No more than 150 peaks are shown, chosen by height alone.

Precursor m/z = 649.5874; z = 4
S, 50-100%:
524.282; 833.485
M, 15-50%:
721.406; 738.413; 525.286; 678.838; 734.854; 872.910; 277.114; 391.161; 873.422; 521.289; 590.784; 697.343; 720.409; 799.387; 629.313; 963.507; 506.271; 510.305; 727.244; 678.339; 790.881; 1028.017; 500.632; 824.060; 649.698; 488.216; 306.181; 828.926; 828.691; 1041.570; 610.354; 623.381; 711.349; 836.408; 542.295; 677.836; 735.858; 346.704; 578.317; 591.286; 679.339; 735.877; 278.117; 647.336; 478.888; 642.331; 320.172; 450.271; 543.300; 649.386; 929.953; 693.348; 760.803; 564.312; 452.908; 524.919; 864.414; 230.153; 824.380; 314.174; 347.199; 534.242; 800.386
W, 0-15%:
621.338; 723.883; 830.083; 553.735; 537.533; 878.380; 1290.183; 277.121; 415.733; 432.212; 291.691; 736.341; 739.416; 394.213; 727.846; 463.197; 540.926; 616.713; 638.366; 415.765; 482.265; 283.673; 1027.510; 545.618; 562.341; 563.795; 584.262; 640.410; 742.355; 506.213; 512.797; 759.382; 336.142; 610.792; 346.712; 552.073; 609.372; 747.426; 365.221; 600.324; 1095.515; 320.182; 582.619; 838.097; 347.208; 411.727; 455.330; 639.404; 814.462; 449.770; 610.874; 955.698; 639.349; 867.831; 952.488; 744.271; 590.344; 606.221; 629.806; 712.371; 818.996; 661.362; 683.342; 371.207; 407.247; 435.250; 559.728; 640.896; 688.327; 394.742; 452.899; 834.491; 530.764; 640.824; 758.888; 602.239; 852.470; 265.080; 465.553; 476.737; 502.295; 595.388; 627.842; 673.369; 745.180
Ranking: {"EVGKQPVIFENPMYAAKDSTSKVG": "99%"}
Modifications: none
Formula: C115H183N29O37S
Intensity explained: 30%
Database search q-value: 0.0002
Protein: Low-density lipoprotein receptor-related protein 2 (Lrp2, A2ARV4)
Protein positions: 4514-4537
Protein's organism: Mus musculus
Precursor neutral mass: 2594.320 Da
Order not fixed by the main ion series: E1-Q5, A15-K17, S19-G24
Labelled peaks:
320.172: b6²⁺
391.161: FEN internal
432.212: KDST internal
482.265: y10²⁺
488.216: FENP internal
524.282: b5-H2O
525.286: b5-H2O 13C
534.242: PMYAA internal
542.295: b5
563.795: y11²⁺
564.312: b10²⁺
578.317: y6
621.338: b11²⁺
629.313: y12²⁺
639.349: b6
677.836: y13²⁺
678.339: y13²⁺ 13C
693.348: y7
720.409: b7-H2O
734.854: y14²⁺
738.413: b7
739.416: b7 13C
790.881: y15-NH3²⁺
799.387: y15²⁺
833.485: b8-H2O
834.491: b8-H2O 13C
864.414: y16-NH3²⁺
872.910: y16²⁺
963.507: y10
1027.510: y19²⁺
1028.017: y19²⁺ 13C

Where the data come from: Sample origin: Mus musculus. Sample details: material: kidney; extract: endogenous peptide extract. The peptides were measured without protease digestion. The experiment used timsTOF HT as its mass spectrometer.